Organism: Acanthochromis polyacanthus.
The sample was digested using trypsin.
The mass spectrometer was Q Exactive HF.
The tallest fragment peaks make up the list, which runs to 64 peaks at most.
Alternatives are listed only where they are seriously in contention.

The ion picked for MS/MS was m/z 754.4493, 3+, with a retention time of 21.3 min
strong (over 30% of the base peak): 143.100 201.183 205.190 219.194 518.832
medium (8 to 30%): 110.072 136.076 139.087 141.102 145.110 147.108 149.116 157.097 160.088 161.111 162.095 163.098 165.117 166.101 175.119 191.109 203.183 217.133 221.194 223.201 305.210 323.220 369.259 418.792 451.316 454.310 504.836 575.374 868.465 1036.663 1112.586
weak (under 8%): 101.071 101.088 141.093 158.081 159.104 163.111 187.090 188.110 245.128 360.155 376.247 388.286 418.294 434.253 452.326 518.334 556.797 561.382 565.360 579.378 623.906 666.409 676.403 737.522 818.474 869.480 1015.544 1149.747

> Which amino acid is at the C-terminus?
Lysine [K].

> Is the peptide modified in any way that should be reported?
Yes. The peptide carries the following: an iTRAQ 8-plex tag on the N-terminus, an iTRAQ 8-plex tag on K1, deamidation on N8 and an iTRAQ 8-plex tag on K12.

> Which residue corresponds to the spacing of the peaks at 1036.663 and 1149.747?
The interval measures 113.084 and matches leucine or isoleucine (L/I), residue mass 113.084.

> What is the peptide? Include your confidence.
(+304.21)-K(+304.21)VAEIPFN(+0.98)STNK(+304.21), probability 95%

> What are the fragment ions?
y1 at 451.316, y2 at 565.360, y3 at 666.409, y5 at 868.465, y6 at 1015.544, y7 at 1112.586, y7²⁺ at 556.797, b1²⁺ at 369.259, b2²⁺ at 418.792, b3²⁺ at 454.310, b4 at 1036.663, b4²⁺ at 518.832, b5 at 1149.747, b5²⁺ at 575.374, b6²⁺ at 623.906, internal-PFN(+0.98) at 360.155, whole tag at 305.210

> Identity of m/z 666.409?
m/z 666.409 = y3; the last 3 residues (TNK), charge 1+.